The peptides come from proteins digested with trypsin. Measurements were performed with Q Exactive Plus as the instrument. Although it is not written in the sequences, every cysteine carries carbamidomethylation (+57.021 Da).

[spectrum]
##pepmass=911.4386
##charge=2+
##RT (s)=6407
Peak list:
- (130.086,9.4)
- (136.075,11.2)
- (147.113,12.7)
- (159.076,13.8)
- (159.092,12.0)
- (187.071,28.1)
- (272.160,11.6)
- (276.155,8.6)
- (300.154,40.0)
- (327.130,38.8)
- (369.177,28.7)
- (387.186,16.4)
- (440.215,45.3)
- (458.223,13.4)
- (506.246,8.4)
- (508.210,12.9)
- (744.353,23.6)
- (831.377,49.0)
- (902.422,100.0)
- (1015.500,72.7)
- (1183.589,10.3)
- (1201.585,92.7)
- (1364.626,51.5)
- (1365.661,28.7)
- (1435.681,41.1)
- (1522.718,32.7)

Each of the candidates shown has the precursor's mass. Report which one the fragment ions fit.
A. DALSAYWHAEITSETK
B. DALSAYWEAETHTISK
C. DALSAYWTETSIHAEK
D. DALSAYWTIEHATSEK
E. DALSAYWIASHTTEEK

E, i.e. DALSAYWIASHTTEEK. Matched b and y fragment ions: 10 for A, 10 for B, 11 for C, 11 for D and 15 for E.

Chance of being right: 99%
Fragment assignments:
mz,ion
130.086,y1-17
136.075,immonium Y
147.113,y1
159.076,a2
159.092,immonium W
187.071,b2
272.160,a3
276.155,y2
300.154,b3
369.177,b4-18
387.186,b4
440.215,b5-18
458.223,b5
506.246,y4
744.353,y6
831.377,y7
902.422,y8
1015.500,y9
1183.589,y10-18
1201.585,y10
1364.626,y11
1435.681,y12
1522.718,y13